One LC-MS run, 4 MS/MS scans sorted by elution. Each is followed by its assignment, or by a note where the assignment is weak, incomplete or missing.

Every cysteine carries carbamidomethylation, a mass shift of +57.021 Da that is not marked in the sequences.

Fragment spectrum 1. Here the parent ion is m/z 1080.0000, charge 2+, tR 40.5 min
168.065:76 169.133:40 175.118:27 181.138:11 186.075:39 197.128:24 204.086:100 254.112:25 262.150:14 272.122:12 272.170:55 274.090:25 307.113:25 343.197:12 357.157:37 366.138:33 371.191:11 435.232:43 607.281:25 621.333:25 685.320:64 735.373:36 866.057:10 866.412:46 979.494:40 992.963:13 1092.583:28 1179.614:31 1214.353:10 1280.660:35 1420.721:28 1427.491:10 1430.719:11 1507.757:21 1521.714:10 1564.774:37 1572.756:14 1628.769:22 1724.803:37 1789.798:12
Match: SSPVCGSGM[+15.9949]TSLLMNSVYPR
Chance of being right: 99%
PTMs: oxidation on M9
Monoisotopic mass: 2157.9857 Da
Bond coverage: 14 of 19
What each peak is:
168.065 76 ?
169.133 40 ?
175.118 27 y1
181.138 11 ?
186.075 39 ?
197.128 24 ?
204.086 100 ?
254.112 25 b3-H2O
262.150 14 ?
272.122 12 b3
272.170 55 y2
274.090 25 ?
307.113 25 ?
343.197 12 a4
357.157 37 int(PVC)
366.138 33 ?
371.191 11 b4
435.232 43 y3
607.281 25 ?
621.333 25 y5
685.320 64 ?
735.373 36 y6
866.057 10 ?
866.412 46 y7
979.494 40 y8
992.963 13 y18 2+
1092.583 28 y9
1179.614 31 y10
1214.353 10 ?
1280.660 35 y11
1420.721 28 y13-CH4SO
1427.491 10 ?
1430.719 11 ?
1507.757 21 y14-CH4SO
1521.714 10 ?
1564.774 37 y15-CH4SO
1572.756 14 ?
1628.769 22 y15
1724.803 37 y16-CH4SO
1789.798 12 ?

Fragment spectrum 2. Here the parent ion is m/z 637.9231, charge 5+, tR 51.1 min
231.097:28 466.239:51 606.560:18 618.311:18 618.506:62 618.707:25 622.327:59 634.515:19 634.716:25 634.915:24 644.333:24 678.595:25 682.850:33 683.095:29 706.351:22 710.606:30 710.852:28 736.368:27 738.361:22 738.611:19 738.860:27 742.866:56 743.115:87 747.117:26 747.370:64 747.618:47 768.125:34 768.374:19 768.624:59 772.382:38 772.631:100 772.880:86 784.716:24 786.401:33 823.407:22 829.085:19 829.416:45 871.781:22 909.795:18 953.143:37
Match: VTEENKELANELRRPPLCYHNGVQYR
Chance of being right: 60%
What each peak is:
231.097 28 ?
466.239 51 y3
606.560 18 ?
618.311 18 ?
618.506 62 ?
618.707 25 ?
622.327 59 y5
634.515 19 prec-NH3 5+
634.716 25 prec-NH3 5+ isotope
634.915 24 prec-NH3 5+ 2nd isotope
644.333 24 ?
678.595 25 ?
682.850 33 ?
683.095 29 ?
706.351 22 ?
710.606 30 ?
710.852 28 ?
736.368 27 y6
738.361 22 ?
738.611 19 ?
738.860 27 ?
742.866 56 ?
743.115 87 ?
747.117 26 ?
747.370 64 ?
747.618 47 ?
768.125 34 ?
768.374 19 ?
768.624 59 ?
772.382 38 ?
772.631 100 ?
772.880 86 ?
784.716 24 ?
786.401 33 ?
823.407 22 ?
829.085 19 y20 3+
829.416 45 y20 3+ isotope
871.781 22 y21 3+
909.795 18 y22 3+
953.143 37 ?

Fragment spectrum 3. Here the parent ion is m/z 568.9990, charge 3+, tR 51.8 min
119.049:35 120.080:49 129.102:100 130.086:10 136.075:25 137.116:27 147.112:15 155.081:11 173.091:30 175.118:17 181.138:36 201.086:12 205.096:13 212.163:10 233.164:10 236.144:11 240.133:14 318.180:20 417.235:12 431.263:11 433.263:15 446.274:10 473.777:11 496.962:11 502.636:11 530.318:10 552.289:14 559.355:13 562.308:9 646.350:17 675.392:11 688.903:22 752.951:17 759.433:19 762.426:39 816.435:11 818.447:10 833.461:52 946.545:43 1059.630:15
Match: AEKGFLLLASLRQMK
Chance of being right: 99%
PTMs: none
Monoisotopic mass: 1703.9756 Da
Bond coverage: 9 of 14
What each peak is:
119.049 35 ?
120.080 49 Imm-F
129.102 100 y1-H2O
130.086 10 y1-NH3
136.075 25 ?
137.116 27 ?
147.112 15 y1
155.081 11 ?
173.091 30 a2
175.118 17 ?
181.138 36 ?
201.086 12 b2
205.096 13 int(GF)
212.163 10 ?
233.164 10 ?
236.144 11 ?
240.133 14 ?
318.180 20 int(GFL)
417.235 12 y7 2+
431.263 11 int(GFLL)
433.263 15 ?
446.274 10 int(KGFL)
473.777 11 y8 2+
496.962 11 ?
502.636 11 ?
530.318 10 y9 2+
552.289 14 ?
559.355 13 ?
562.308 9 y4
646.350 17 b6
675.392 11 y5
688.903 22 y12 2+
752.951 17 y13 2+
759.433 19 b7
762.426 39 y6
816.435 11 y7-NH3
818.447 10 ?
833.461 52 y7
946.545 43 y8
1059.630 15 y9

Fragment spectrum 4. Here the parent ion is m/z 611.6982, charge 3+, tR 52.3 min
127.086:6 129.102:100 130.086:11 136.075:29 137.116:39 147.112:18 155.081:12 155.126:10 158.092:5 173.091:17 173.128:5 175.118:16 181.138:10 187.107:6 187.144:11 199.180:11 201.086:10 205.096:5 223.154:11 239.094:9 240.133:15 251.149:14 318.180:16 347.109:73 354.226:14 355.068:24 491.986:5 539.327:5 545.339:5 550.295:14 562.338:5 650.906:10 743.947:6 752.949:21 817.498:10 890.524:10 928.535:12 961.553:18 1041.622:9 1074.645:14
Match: AEKGFLLLASLRQMKK
Chance of being right: 90%
PTMs: none
Monoisotopic mass: 1832.0706 Da
Bond coverage: 7 of 15
What each peak is:
127.086 6 ?
129.102 100 y1-H2O
130.086 11 y1-NH3
136.075 29 ?
137.116 39 ?
147.112 18 y1
155.081 12 ?
155.126 10 ?
158.092 5 ?
173.091 17 a2
173.128 5 ?
175.118 16 ?
181.138 10 ?
187.107 6 ?
187.144 11 ?
199.180 11 ?
201.086 10 b2
205.096 5 ?
223.154 11 ?
239.094 9 ?
240.133 15 ?
251.149 14 ?
318.180 16 int(GFL)
347.109 73 ?
354.226 14 ?
355.068 24 ?
491.986 5 ?
539.327 5 ?
545.339 5 ?
550.295 14 ?
562.338 5 ?
650.906 10 y11 2+
743.947 6 y13-H2O 2+
752.949 21 y13 2+
817.498 10 ?
890.524 10 y7
928.535 12 ?
961.553 18 y8
1041.622 9 ?
1074.645 14 y9

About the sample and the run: The sample is from Homo sapiens. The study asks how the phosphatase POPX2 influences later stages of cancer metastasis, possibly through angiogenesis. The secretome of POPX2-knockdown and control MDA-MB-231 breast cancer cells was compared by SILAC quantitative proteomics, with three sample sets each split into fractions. Recorded for this sample: strain: MDA-MB-231; material: conditioned medium (secretome); method: SILAC, Q Exactive. The digest was prepared with trypsin. Fragmented using HCD.